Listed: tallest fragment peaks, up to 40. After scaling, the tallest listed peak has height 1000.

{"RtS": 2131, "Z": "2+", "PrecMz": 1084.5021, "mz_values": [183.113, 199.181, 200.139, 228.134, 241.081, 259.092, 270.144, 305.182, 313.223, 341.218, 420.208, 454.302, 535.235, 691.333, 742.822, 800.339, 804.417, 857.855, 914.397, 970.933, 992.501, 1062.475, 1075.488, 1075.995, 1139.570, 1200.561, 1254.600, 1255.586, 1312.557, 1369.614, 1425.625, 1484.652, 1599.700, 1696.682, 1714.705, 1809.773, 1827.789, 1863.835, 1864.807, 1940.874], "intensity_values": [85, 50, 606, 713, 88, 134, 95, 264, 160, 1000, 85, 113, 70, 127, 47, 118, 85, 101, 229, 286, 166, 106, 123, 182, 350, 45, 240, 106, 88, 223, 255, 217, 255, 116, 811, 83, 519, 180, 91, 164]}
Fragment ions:
305.182,y3 +TGK
420.208,y4 +D
535.235,y5 +D
691.333,y6 +R
804.417,y7 +I
992.501,y9 +ST
1139.570,y10 +F
1254.600,y11 +D
1369.614,y12 +D
1484.652,y13 +D
742.822,y13(2+)
800.339,y14(2+) +D
1714.705,y15 +D
857.855,y15(2+)
1827.789,y16 +I
1940.874,y17 +L
970.933,y17(2+)
228.134,b2 +NL
341.218,b3 +L
454.302,b4 +I
1863.835,b16
1696.682,y15-18
1809.773,y16-18
200.139,a2
313.223,a3
1075.488,precursor-18(2+)
1075.995,precursor-17(2+)
Possible sequences:
  NLLIDDDDDFSTIRDDTGK (0.99)
Mods: none | Elemental formula: C90H142N24O38 | Calculated monoisotopic mass: 2166.9917 Da | Precursor error: -0.9 ppm | Intensity explained: 81% | Cleavages seen: 14 of 18 | Source protein: Ubiquitin carboxyl-terminal hydrolase 40 (USP40, Q9NVE5) | Residues: 1168-1186 | Organism: Homo sapiens | Precursor neutral mass: 2166.990 Da | Residues whose order the peaks leave open: N1-L2, S11-T12, T17-K19

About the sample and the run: The material is from Homo sapiens. Conditions of this sample: run type: fraction series; strain: Hep3B; material: cells; health: hepatocellular carcinoma; method: Q Exactive, data-dependent LC-MS/MS; fraction: fraction 20. How were the ions fragmented? By HCD.